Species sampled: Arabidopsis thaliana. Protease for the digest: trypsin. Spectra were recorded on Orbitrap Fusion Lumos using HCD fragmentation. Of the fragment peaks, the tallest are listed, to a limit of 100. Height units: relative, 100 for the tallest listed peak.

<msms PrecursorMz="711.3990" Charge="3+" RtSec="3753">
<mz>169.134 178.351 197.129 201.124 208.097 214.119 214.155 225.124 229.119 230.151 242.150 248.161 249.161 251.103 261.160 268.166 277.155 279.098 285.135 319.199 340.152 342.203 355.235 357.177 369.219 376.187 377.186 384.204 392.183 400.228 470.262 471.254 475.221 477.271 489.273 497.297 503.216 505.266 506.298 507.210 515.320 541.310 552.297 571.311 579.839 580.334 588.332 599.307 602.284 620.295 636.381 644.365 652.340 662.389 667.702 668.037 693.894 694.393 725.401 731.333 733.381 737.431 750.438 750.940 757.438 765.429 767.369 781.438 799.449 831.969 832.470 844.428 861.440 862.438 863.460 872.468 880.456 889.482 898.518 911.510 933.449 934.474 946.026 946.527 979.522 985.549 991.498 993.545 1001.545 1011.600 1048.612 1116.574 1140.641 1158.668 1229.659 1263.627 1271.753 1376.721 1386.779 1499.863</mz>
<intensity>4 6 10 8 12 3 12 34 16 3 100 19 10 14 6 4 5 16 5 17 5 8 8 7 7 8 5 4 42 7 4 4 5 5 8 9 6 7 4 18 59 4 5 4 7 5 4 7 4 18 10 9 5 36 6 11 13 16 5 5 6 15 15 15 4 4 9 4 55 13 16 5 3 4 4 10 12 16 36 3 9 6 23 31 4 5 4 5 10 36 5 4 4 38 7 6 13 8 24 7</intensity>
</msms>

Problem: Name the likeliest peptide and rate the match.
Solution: LQLDYLDLFLVHFPVATK
Match confidence: high, 99%
Other contenders: none

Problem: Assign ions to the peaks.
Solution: 169.134 [int PV-CO]; 197.129 [int PV]; 201.124 [y(4)-NH3 2+]; 214.155 [a(2)]; 225.124 [b(2)-NH3]; 229.119 [int LD]; 230.151 [y(2)-H2O]; 242.150 [b(2)]; 248.161 [y(2)]; 249.161 [y(5)-H2O 2+]; 251.103 [int DY-CO]; 261.160 [int LF]; 268.166 [int PVA]; 277.155 [int YL]; 279.098 [int DY]; 285.135 [int HF]; 319.199 [y(3)]; 342.203 [int LDL]; 355.235 [b(3)]; 357.177 [int QLD]; 376.187 [int DLF]; 384.204 [int VHF]; 392.183 [int LDY]; 400.228 [y(7) 2+]; 470.262 [b(4)]; 489.273 [int LDLF]; 497.297 [y(9)-H2O 2+]; 505.266 [int LDYL]; 507.210 [int DYLD]; 515.320 [y(5)]; 579.839 [y(10) 2+]; 636.381 [y(11) 2+]; 662.389 [y(6)]; 693.894 [y(12) 2+]; 694.393 [y(12) 2+ iso1]; 750.438 [y(13) 2+]; 750.940 [y(13) 2+ iso1]; 781.438 [y(7)-H2O]; 799.449 [y(7)]; 831.969 [y(14) 2+]; 832.470 [y(14) 2+ iso1]; 861.440 [b(7)]; 889.482 [y(15) 2+]; 898.518 [y(8)]; 946.026 [y(16) 2+]; 946.527 [y(16) 2+ iso1]; 993.545 [b(17) 2+]; 1001.545 [y(17)-NH3 2+]; 1011.600 [y(9)]; 1158.668 [y(10)]; 1271.753 [y(11)]; 1386.779 [y(12)]; 1499.863 [y(13)]

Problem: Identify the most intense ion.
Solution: The ion at m/z 242.150 is b(2), corresponding to the first 2 residues (LQ), charge 1+.